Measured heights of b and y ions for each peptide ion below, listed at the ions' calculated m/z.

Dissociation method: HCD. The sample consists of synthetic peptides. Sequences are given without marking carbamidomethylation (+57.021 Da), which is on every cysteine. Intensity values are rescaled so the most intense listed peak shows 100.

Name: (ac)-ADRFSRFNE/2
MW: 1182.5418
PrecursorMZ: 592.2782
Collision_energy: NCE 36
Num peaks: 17
229.082 10 b2
262.103 12 y2
310.145 2 b5^2
385.183 31 b3
388.196 49 b6^2
409.172 3 y3
461.730 9 b7^2
478.241 100 y7^2
518.752 32 b8^2
532.251 17 b4
535.754 7 y8^2
565.273 8 y4
619.283 19 b5
652.305 32 y5
775.385 2 b6
799.373 44 y6
922.453 4 b7

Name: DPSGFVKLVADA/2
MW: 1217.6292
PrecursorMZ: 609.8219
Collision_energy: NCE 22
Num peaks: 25
205.082 50 y2
213.087 16 b2
276.119 37 y3
300.119 19 b3
357.140 9 b4
375.187 6 y4
422.732 3 b8^2
472.266 11 b9^2
488.271 4 y5
503.782 6 y10^2
504.209 22 b5
507.785 18 b10^2
552.308 18 y11^2
565.298 100 b11^2
603.277 20 b6
616.366 18 y6
715.435 25 y7
731.372 3 b7
844.456 12 b8
862.503 13 y8
919.525 21 y9
943.525 40 b9
1006.557 16 y10
1014.562 33 b10
1129.589 3 b11

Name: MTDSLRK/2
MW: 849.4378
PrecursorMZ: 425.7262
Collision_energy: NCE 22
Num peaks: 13
147.113 7 y1
233.095 34 b2
252.169 3 y4^2
303.214 2 y2
309.682 8 y5^2
348.122 6 b3
352.673 2 b6^2
360.206 40 y6^2
416.298 5 y3
503.330 23 y4
618.357 100 y5
704.340 6 b6
719.405 85 y6

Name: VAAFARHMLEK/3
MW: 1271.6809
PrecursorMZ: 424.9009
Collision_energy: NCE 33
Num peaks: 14
147.113 55 y1
171.113 45 b2
242.150 2 b3
276.155 39 y2
389.239 20 y3
442.742 9 y7^2
516.276 41 y8^2
520.280 10 y4
551.795 73 y9^2
587.313 100 y10^2
657.339 8 y5
813.440 7 y6
884.477 18 y7
1031.546 10 y8

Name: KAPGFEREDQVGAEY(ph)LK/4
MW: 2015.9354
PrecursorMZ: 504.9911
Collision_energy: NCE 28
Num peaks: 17
147.113 7 y1
200.139 8 b2
260.197 5 y2
352.157 4 y5^2
354.214 2 b4
380.667 6 y6^2
430.202 2 y7^2
503.227 17 y3
515.751 22 b9^2
579.781 100 b10^2
629.315 8 b11^2
632.269 34 y4
657.826 11 b12^2
693.344 2 b13^2
703.306 24 y5
760.328 70 y6
832.372 2 y13^2

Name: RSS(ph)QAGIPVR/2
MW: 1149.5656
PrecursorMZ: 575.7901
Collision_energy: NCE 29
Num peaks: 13
175.119 85 y1
244.140 41 b2
371.240 100 y3
411.139 10 b3
484.324 12 y4
541.346 40 y5
610.234 20 b5
612.383 37 y6
667.256 13 b6
740.441 76 y7
780.340 96 b7
907.440 21 y8
976.461 28 b9

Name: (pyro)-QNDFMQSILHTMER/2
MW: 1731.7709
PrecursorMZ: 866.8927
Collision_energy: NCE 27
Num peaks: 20
175.119 20 y1
341.109 21 b3
435.202 25 y3
488.178 100 b4
536.250 49 y4
557.787 12 y9^2
619.218 39 b5
623.308 29 y10^2
673.309 81 y5
696.842 39 y11^2
747.277 19 b6
754.355 22 y12^2
786.393 82 y6
834.309 17 b7
899.477 30 y7
986.509 86 y8
1114.567 49 y9
1197.536 22 b10
1245.608 22 y10
1298.583 11 b11

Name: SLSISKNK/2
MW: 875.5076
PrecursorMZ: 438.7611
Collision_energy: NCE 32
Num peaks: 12
147.113 5 y1
201.123 44 b2
261.156 20 y2
288.155 14 b3
295.187 2 y5^2
338.703 14 y6^2
389.251 8 y3
395.245 6 y7^2
476.283 45 y4
589.367 18 y5
676.399 100 y6
730.409 1 b7

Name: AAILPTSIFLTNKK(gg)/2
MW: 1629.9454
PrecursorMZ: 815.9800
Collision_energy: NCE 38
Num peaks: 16
143.081 15 b2
256.166 100 b3
261.156 24 y1
369.250 4 b4
389.251 35 y2
466.302 2 b5
503.294 25 y3
604.341 43 y4
631.859 4 y10^2
717.425 24 y5
864.494 30 y6
977.578 6 y7
1064.610 11 y8
1165.658 9 y9
1262.710 29 y10
1375.794 3 y11

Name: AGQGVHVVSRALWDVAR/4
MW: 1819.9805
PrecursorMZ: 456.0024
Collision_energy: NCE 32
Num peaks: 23
129.066 25 b2
175.119 19 y1
246.156 5 y2
257.124 2 b3
345.224 34 y3
460.251 12 y4
470.265 74 y12^3
496.275 2 b10^2
503.288 5 y13^3
522.295 38 y14^3
537.296 20 y9^2
564.981 6 y15^3
583.988 77 y16^3
586.830 77 y10^2
636.365 100 y11^2
646.331 14 y5
704.894 90 y12^2
738.889 1 b14^2
754.428 10 y13^2
759.415 5 y6
782.939 53 y14^2
788.423 2 b15^2
830.452 6 y7

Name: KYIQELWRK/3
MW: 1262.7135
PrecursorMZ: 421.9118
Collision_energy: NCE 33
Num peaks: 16
147.113 61 y1
245.150 3 y3^2
292.166 8 b2
301.692 10 y4^2
303.214 20 y2
388.221 12 b6^2
430.243 10 y6^2
486.785 14 y7^2
489.293 100 y3
533.308 7 b4
568.317 14 y8^2
602.377 47 y4
662.351 8 b5
731.420 53 y5
859.478 56 y6
972.562 5 y7

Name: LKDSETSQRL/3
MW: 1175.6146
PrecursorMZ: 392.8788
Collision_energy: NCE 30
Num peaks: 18
132.102 4 y1
242.186 5 b2
252.150 7 y4^2
287.148 4 b5^2
288.203 12 y2
302.674 2 y5^2
337.671 2 b6^2
357.213 5 b3
416.262 62 y3
444.245 5 b4
503.294 100 y4
523.267 12 b9^2
532.273 9 y9^2
573.288 7 b5
604.341 38 y5
674.336 2 b6
820.416 2 y7
935.443 3 y8

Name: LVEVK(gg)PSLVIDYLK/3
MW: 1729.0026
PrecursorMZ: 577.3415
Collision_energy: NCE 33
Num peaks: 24
147.113 9 y1
213.160 45 b2
260.197 8 y2
326.189 2 y5^2
342.202 22 b3
375.723 1 y6^2
423.260 15 y3
441.271 6 b4
524.308 9 y9^2
538.287 24 y4
645.377 33 y10^2
651.371 48 y5
683.409 5 b5
694.911 3 y11^2
750.440 44 y6
759.432 1 y12^2
808.967 4 y13^2
863.524 11 y7
867.493 6 b7
950.556 14 y8
980.578 5 b8
1047.609 100 y9
1079.646 2 b9
1289.746 3 y10